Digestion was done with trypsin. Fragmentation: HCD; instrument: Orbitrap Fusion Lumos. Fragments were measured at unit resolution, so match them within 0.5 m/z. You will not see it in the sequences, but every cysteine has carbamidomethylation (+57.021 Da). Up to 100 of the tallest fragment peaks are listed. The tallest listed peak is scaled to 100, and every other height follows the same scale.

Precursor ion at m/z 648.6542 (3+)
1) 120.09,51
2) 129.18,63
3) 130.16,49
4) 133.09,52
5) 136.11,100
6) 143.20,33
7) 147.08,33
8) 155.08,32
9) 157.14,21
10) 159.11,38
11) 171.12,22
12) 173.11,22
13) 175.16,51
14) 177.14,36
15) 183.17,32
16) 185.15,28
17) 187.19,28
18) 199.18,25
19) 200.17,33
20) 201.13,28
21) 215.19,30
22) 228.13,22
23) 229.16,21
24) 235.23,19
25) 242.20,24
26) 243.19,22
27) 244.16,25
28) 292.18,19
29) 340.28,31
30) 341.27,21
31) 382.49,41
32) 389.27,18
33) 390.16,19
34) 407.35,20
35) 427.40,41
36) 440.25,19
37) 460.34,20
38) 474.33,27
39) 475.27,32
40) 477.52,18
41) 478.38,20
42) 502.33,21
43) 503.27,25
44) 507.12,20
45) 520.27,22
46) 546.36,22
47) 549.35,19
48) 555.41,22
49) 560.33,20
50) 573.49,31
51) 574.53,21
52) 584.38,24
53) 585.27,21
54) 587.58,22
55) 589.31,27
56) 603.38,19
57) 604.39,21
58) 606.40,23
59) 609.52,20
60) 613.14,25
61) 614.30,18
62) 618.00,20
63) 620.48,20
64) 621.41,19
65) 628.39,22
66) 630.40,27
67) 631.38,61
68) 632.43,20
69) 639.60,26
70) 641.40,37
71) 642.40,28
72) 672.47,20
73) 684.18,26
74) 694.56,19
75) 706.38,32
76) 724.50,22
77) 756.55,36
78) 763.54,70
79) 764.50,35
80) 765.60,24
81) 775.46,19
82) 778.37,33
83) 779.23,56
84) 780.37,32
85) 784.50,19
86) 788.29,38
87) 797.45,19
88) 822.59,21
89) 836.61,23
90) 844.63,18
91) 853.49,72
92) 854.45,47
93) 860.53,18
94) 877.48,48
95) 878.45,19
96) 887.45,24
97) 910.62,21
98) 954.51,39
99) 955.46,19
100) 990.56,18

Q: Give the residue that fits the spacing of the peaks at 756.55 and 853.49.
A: Here the gap is 96.94, a match for proline (P) with its residue mass of 97.05.

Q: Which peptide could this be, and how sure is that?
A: NGSKDFEVITPDGFYVR (confidence 0.99)

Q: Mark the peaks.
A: 120.09 = F immonium, 136.11 = Y immonium, 157.14 = y1-18, 175.16 = y1, 427.40 = y7^2, 474.33 = a5, 502.33 = b5, 546.36 = b10^2, 584.38 = y4, 631.38 = b6-18, 632.43 = b6-18+i, 641.40 = y5, 756.55 = y6, 778.37 = b7, 853.49 = y7, 854.45 = y7+i, 877.48 = b8, 878.45 = b8+i, 954.51 = y8, 955.46 = y8+i, 990.56 = b9

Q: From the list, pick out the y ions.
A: y1, y4, y5, y6, y7 and y8.

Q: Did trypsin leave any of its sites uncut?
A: 1 skipped, after K4.